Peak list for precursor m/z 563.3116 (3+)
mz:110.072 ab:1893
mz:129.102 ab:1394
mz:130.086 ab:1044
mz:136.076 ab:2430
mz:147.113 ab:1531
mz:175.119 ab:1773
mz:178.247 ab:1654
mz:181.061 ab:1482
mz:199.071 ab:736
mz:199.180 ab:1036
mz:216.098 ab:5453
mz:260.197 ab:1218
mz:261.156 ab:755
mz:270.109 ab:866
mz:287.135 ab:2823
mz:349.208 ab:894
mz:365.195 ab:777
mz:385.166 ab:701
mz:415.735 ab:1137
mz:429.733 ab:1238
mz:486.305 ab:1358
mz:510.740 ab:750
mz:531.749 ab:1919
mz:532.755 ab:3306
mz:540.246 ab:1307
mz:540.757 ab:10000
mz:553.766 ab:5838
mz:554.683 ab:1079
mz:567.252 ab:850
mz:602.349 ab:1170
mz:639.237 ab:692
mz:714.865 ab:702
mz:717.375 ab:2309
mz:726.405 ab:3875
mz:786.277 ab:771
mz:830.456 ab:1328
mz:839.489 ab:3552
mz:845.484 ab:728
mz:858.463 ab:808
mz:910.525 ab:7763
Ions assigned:
| m/z | ion |
|---|---|
| 717.38 | y7+ |
| 110.07 | immonium H |
| 147.11 | y1+ |
| 129.10 | y1-H2O+ |
| 830.46 | y8+ |
| 429.73 | b9++ |
| 260.20 | y2+ |
| 602.35 | y6+ |
| 415.74 | y8++ |
| 130.09 | y1-NH3+ |
| 858.46 | b9+ |
| 365.20 | b4+ |
| 714.87 | b15++ |
Suggested sequence: LGGHLVSGHIDGVGEIK (90%)
Modified residues: none; Calculated mass: 1686.9053 Da; Precursor error: +4.5 ppm; Matched intensity: 20%

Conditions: Material from Moorella thermoacetica ATCC 39073 was analysed. Proteolysis was carried out with trypsin. For these measurements the instrument was Orbitrap Fusion Lumos and fragmentation was done by HCD.